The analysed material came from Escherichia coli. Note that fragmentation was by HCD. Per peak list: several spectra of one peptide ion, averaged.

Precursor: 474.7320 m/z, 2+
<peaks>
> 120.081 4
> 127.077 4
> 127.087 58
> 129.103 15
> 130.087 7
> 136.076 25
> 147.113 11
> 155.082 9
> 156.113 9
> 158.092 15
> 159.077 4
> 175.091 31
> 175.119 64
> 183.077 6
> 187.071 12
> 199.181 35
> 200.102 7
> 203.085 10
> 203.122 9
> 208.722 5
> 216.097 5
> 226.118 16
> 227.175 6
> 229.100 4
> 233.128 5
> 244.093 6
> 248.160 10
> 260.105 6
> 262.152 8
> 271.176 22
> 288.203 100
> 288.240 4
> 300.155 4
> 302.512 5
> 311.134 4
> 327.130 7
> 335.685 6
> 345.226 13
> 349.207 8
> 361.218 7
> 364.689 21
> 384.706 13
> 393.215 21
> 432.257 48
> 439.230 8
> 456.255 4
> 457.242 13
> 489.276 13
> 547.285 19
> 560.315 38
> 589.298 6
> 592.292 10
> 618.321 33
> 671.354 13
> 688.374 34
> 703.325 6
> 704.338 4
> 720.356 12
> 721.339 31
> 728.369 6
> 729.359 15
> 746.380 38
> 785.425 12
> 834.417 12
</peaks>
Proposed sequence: AMQADSGIR - firm
Chemical formula: C37H65N13O14S
Theoretical neutral mass: 947.4495 Da
Assignments: 288.203 -> y(2) | 175.119 -> y(1) | 432.257 -> y(4) | 746.380 -> y(7) | 618.321 -> y(6) | 175.091 -> a(2) | 271.176 -> y(2)-17 | 364.689 -> y(7)-18^2 | 547.285 -> y(5) | 158.092 -> y(1)-17 | 729.359 -> y(7)-17 | 345.226 -> y(3) | 187.071 -> int(AD) | 203.085 -> b(2) | 200.102 -> int(QA) | 260.105 -> int(MQ) | 728.369 -> y(7)-18 | 159.077 -> int(AD-28)